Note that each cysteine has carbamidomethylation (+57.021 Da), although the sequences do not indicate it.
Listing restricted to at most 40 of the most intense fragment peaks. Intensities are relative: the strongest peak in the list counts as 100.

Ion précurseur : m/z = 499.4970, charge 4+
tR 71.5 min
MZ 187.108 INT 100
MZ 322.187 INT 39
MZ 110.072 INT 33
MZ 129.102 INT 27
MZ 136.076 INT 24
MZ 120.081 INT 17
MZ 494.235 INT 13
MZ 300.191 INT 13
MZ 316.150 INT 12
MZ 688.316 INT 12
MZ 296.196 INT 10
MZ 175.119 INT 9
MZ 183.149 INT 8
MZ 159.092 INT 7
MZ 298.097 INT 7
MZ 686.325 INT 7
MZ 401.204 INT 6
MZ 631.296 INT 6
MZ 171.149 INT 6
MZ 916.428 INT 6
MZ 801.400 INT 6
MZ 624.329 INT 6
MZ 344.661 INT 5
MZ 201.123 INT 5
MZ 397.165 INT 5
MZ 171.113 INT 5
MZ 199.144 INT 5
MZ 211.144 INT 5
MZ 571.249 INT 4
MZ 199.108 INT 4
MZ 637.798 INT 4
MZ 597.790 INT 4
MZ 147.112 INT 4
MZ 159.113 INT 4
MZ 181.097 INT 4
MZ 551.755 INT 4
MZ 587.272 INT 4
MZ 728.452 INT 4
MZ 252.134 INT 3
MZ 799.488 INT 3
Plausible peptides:
- KVVCHPTAWDLGHGDFR	99%
Monoisotopic mass: 1993.9581 Da
Precursor error: +0.4 ppm
Intensity explained: 54%
From protein: Angiotensin-converting enzyme 2 (Ace2, Q8R0I0)
Residues the ladder does not order: K1-H5, G14-D15
Assigned peaks:
110.07	imm H
120.08	imm F
159.09	imm W
171.11	int LG
171.15	int VV-CO
175.12	y1
181.10	int PT-H2O
199.11	int PT
199.14	int VV
211.14	b2-NH3
298.10	int CH
316.15	y5(2+)
322.19	y2
344.66	y6(2+)
397.17	int VCH
401.20	y7(2+)
494.24	y4
551.76	y9(2+)
571.25	int PTAWD
587.27	y10(2+)
597.79	b10(2+)
624.33	b5
631.30	y5
637.80	y11(2+)
686.33	y12(2+)
688.32	y6
801.40	y7
916.43	y8

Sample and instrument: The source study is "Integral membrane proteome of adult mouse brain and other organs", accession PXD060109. Sample: Mus musculus. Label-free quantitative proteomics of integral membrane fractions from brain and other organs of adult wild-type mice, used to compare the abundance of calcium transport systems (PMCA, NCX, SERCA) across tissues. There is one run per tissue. Sample details: genotype: wild type; material: intestine; extract: integral membrane fraction (carbonate-extracted); time: adult. Proteins were digested with trypsin.